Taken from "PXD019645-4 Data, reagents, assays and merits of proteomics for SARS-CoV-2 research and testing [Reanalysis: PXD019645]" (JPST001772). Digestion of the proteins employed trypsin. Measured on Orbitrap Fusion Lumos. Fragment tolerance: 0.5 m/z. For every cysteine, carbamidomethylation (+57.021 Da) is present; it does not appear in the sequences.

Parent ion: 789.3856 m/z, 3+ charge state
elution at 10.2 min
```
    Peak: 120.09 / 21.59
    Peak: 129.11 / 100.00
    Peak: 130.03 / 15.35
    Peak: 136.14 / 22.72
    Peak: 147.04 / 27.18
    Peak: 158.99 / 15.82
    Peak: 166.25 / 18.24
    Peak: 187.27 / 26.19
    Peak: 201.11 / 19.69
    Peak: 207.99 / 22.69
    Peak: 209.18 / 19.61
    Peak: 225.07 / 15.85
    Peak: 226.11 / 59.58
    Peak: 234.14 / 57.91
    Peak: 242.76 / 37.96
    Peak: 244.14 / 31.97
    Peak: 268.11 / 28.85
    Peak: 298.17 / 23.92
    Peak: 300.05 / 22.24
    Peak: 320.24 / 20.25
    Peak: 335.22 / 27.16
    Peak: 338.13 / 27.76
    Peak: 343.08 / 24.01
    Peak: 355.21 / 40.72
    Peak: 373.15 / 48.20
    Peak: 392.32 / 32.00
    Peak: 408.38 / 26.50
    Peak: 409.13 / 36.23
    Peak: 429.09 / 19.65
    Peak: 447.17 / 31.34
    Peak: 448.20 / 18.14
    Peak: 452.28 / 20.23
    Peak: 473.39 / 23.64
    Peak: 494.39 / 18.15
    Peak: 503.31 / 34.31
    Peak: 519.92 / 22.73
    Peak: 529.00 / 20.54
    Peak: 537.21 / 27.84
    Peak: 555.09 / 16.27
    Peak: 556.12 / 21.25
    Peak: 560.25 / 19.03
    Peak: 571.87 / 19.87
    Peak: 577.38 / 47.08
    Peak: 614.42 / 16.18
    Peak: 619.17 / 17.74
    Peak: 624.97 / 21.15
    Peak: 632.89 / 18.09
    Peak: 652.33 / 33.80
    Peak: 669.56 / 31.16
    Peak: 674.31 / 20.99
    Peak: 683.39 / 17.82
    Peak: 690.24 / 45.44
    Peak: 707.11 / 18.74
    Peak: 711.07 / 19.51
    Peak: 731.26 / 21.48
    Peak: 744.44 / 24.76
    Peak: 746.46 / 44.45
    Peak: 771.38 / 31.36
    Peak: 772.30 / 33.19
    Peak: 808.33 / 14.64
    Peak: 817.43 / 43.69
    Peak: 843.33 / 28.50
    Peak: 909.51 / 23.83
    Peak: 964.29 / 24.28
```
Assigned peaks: y14++ (711.07) | b2 (129.11) | b7 (560.25) | b8 (674.31) | b19++ (808.33) | b9 or b17++ (731.26)
Hits:
1. AGVSSGTNGGASTSVLDGPSTSSTIR [possible]
Neutral mass: 2365.135 Da